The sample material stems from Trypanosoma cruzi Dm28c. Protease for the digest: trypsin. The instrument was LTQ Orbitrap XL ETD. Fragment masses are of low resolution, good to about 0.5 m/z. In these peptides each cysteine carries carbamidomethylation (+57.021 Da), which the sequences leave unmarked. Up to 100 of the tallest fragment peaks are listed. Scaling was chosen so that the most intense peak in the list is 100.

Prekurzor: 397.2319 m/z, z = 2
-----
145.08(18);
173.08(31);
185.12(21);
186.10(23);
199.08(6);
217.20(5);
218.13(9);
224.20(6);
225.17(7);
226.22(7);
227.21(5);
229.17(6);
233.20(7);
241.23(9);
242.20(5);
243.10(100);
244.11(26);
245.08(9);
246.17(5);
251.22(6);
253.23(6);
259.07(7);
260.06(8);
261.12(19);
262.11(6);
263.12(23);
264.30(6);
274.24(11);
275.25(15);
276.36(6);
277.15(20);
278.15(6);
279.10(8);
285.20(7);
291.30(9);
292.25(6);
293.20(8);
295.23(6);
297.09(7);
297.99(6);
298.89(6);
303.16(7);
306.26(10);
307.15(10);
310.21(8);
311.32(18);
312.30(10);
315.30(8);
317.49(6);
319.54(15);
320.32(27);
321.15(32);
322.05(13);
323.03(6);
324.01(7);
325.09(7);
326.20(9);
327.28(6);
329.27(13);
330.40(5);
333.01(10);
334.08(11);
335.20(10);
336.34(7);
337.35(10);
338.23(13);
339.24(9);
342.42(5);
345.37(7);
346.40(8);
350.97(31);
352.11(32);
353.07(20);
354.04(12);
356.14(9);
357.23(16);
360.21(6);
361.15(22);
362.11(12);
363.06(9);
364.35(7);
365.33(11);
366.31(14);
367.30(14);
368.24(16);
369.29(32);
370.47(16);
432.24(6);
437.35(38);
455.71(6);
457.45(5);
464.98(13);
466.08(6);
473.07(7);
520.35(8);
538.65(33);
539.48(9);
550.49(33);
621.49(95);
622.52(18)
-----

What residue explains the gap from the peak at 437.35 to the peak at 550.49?
The gap comes to 113.14. The residue that fits is leucine or isoleucine (L/I), residue mass 113.08.

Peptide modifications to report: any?
None to report.

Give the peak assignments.
m/z 274.24: y2 +VR
m/z 437.35: y3 +Y
m/z 550.49: y4 +L
m/z 621.49: y5 +A
m/z 173.08: b2 +TA
m/z 357.23: b4 +AL
m/z 520.35: b5 +Y
m/z 145.08: a2
m/z 622.52: y5 iso1

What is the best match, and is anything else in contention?
1. TAALYVR: 0.90

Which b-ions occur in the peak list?
b2, b4 and b5.

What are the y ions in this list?
y2, y3, y4 and y5.